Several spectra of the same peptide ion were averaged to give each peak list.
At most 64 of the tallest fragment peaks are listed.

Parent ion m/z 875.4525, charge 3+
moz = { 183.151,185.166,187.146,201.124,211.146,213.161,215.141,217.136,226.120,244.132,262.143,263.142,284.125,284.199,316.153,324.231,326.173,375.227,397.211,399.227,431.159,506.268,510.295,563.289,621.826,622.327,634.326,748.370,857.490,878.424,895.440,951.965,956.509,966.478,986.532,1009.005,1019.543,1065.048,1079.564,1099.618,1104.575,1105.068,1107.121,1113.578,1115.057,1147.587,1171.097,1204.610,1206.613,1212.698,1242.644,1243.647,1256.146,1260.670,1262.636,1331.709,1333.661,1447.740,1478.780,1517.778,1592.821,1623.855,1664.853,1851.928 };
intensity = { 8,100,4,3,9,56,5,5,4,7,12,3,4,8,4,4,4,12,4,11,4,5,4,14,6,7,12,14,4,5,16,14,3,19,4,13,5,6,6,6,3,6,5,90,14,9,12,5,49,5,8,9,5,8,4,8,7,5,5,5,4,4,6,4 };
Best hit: LVADPLLFERFDEIAFNAGMLDK - very strong
Modified residues: none
Chemical formula: C121H186N28O35S
Explained intensity: 73%
Bonds covered: 16 of 22
Protein's organism: Escherichia coli
Order not fixed by the main ion series: E9-E13, D22-K23
Annotated peaks:
internal PL-CO	183.15
a2	185.17
internal PL	211.15
b2	213.16
y2-H2O	244.13
y2	262.14
y2 13C	263.14
internal ADP	284.13
b3	284.20
internal PLL	324.23
internal DPL	326.17
y3	375.23
internal ADPL	397.21
b4	399.23
y4	506.27
y5	563.29
y6	634.33
y7	748.37
y15²⁺	878.42
y8	895.44
y16²⁺	951.97
y9	966.48
y18²⁺	1065.05
y10	1079.56
y19-H2O²⁺	1104.58
y19-NH3²⁺	1105.07
y19²⁺	1113.58
y20²⁺	1171.10
y21²⁺	1206.61
y22²⁺	1256.15

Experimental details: Taxon: Escherichia coli. Note that fragmentation was by HCD.